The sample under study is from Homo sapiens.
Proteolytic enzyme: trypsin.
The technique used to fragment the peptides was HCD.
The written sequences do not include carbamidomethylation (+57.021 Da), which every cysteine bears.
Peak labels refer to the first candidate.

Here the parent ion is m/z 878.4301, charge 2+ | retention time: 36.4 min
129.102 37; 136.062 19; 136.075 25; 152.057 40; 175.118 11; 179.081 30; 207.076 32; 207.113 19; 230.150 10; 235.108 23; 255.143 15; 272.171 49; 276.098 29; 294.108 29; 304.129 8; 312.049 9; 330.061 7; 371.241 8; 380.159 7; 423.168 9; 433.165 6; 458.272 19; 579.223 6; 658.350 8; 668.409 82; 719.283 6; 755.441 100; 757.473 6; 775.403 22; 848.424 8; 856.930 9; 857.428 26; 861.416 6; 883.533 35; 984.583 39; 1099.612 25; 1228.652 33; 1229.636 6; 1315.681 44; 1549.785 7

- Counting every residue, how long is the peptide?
  Its length is 15 residues.

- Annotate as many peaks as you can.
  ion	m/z
y1 +R	175.12
y2 +P	272.17
y3 +V	371.24
y4 +S	458.27
y6 +PL	668.41
y7 +S	755.44
y8 +K	883.53
y9 +T	984.58
y10 +D	1099.61
y11 +E	1228.65
y12 +S	1315.68
y12++	658.35
y14 +SF	1549.79
y14++	775.40
b1 +(carb)-Y	207.08
b2 +S	294.11
y2-NH3	255.14
b2-H2O	276.10
b3-H2O	423.17
a1	179.08
internal SF-CO	207.11
internal TK	230.15
internal SF	235.11
immonium Y	136.08

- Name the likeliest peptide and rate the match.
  {"(carb)-YSFSEDTKSPLSVPR": 0.99}

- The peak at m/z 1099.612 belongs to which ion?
  Ion: y10. m/z: 1099.612. Corresponds to the last 10 residues (DTKSPLSVPR), charge 1+.

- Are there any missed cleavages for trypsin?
  1 left uncut: after K8.